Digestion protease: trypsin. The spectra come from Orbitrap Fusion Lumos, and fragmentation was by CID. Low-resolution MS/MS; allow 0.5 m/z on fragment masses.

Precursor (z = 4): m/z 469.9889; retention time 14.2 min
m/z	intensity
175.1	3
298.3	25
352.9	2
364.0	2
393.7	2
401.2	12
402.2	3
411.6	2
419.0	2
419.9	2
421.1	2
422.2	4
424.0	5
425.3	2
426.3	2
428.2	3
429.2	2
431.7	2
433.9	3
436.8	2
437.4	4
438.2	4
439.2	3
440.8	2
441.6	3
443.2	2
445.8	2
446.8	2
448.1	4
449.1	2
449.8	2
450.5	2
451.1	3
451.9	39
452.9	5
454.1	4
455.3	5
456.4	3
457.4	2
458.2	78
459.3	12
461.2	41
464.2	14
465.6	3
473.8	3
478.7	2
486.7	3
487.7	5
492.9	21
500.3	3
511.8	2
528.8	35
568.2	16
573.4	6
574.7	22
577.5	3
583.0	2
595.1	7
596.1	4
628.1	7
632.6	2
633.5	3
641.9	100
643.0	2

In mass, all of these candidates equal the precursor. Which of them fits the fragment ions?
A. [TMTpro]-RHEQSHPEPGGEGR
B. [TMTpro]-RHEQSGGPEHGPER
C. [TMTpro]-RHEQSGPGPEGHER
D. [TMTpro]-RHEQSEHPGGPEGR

B fits best.

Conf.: firm
Peak assignments: y1 (175.1); y5^2+ (298.3); y3 (401.2); y3 isotope (402.2); y4 (458.2); y4 isotope (459.3); b1 (461.2); b11^3+ (492.9); b7^2+ (528.8); b8-H2O^2+ or b13^3+ (568.2); y5 (595.1); y5 isotope (596.1); b9^2+ (641.9)